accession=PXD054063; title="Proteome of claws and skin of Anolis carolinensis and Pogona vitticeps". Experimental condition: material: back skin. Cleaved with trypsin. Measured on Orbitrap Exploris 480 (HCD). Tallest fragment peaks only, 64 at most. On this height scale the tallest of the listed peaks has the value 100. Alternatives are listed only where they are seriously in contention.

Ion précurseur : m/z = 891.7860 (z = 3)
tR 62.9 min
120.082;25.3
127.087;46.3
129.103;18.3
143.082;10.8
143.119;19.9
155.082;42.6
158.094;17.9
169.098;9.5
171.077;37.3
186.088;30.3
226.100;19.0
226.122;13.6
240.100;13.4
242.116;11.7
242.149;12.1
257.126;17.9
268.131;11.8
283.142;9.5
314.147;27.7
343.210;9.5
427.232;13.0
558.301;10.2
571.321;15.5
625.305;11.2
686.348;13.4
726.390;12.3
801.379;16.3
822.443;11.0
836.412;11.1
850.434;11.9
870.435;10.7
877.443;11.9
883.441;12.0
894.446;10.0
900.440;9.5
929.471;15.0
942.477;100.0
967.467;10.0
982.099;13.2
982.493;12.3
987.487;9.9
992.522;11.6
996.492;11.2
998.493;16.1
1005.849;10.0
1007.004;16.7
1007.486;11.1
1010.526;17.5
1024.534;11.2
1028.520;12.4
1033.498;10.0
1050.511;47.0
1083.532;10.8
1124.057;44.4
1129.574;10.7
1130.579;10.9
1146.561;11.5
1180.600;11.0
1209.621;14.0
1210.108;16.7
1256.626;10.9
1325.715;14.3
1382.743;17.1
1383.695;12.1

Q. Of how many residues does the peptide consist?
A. Its length is 26 residues.

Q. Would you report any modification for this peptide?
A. No, nothing to report.

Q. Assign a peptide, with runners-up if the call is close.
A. NAAGLFSEPSESTGPVTVKDDVEAPR [90%]

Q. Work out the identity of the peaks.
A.
343.210,y3
571.321,y5
686.348,y6
801.379,y7
929.471,y8
1129.574,y10
1325.715,y12
1382.743,y13
850.434,y16(2+)
942.477,y18(2+)
1007.004,y19(2+)
1050.511,y20(2+)
1124.057,y21(2+)
1180.600,y22(2+)
186.088,b2
257.126,b3
314.147,b4
427.232,b5
1010.526,y9-H2O
998.493,y19-NH3(2+)
240.100,b3-NH3
158.094,a2
127.087,int. GP-CO
143.082,int. AA
155.082,int. GP
169.098,int. AP
242.149,int. AGL
120.082,imm(F)
1130.579,y10+i

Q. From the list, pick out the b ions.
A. b2, b3, b4 and b5.

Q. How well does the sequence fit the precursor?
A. A theoretical m/z of 891.7716 puts the error at +16.2 ppm.